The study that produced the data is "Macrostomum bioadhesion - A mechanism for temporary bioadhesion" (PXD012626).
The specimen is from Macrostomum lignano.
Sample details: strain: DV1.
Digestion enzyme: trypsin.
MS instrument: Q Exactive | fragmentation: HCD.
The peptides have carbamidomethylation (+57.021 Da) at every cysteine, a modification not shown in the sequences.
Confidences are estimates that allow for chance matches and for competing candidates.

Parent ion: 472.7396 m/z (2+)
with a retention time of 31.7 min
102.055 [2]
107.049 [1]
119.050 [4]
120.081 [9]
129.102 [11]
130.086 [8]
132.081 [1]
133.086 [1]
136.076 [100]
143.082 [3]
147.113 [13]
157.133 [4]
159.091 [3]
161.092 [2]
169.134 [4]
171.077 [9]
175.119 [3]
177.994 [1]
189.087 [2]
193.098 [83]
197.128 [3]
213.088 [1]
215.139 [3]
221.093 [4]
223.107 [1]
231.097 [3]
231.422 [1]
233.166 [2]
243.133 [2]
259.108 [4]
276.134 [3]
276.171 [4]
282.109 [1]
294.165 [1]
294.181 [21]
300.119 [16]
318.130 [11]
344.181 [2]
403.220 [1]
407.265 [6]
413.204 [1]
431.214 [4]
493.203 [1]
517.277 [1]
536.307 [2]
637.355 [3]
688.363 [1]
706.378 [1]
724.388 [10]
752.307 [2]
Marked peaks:
102.055  imm E
120.081  imm F
129.102  y1-H2O
130.086  y1-NH3
136.076  imm Y
147.113  y1
161.092  internal-ST-CO
171.077  internal-ST-H2O
189.087  internal-ST
193.098  a2
213.088  internal-TE-H2O
215.139  internal-EI-CO
221.093  b2
231.097  internal-TE
243.133  internal-EI
276.171  y2-H2O
294.181  y2
300.119  internal-STE-H2O
318.130  internal-STE
344.181  internal-TEI
407.265  y3
431.214  internal-STEI
536.307  y4
637.355  y5
706.378  y6-H2O
724.388  y6
Top candidate: GYSTEIFK [99%]
Mods: none
Bonds covered: 6 of 7
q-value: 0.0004
Precursor neutral mass: 943.465 Da
Residues whose order the peaks leave open: G1-Y2